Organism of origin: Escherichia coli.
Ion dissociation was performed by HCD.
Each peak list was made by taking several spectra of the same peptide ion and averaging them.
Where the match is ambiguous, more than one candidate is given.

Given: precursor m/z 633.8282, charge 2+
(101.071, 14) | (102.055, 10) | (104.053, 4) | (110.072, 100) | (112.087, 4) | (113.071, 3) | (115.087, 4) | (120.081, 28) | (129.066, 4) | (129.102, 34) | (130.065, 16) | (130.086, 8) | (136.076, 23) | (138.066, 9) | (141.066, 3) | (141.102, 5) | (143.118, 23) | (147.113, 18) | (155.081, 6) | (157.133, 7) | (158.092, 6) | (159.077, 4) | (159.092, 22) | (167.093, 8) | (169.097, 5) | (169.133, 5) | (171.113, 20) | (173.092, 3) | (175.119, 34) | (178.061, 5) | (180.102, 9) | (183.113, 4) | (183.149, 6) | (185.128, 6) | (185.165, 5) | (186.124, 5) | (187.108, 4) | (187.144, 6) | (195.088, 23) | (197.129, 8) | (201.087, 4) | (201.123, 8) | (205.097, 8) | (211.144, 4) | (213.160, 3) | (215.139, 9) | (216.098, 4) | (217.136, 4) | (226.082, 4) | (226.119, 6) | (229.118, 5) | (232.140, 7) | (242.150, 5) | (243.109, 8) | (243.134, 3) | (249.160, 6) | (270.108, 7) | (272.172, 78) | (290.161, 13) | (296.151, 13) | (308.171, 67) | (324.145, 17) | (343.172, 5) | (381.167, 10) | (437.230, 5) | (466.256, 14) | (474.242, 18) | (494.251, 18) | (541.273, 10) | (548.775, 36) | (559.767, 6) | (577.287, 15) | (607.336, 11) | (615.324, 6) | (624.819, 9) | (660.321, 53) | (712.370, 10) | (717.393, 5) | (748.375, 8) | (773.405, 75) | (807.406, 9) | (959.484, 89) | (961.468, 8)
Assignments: [(110.072, "Imm-H"), (959.484, "y7"), (773.405, "y6"), (308.171, "b3"), (660.321, "y5"), (548.775, "y8 2+"), (175.119, "y1"), (195.088, "int GH"), (143.118, "a2"), (159.092, "Imm-W"), (171.113, "b2"), (494.251, "b4"), (474.242, "y4"), (324.145, "int HW"), (577.287, "y9 2+"), (466.256, "a4"), (101.071, "Imm-Q"), (296.151, "int HW-CO"), (290.161, "b3-H2O"), (607.336, "b5"), (381.167, "int GHW"), (624.819, "p-H2O 2+"), (243.109, "int NQ"), (167.093, "int GH-CO"), (232.140, "y2"), (158.092, "y1-NH3"), (343.172, "y3-NH3"), (437.230, "int HWL"), (112.087, "Imm-R-NH3")]
Best match: IGHWLWNQGR, 0.99
Modifications: none | Elemental formula: C59H83N19O13 | Monoisotopic mass: 1265.6418 Da | Cleavages seen: 8 of 9 | Protein's organism: Escherichia coli | Residues the ladder does not order: N7-Q8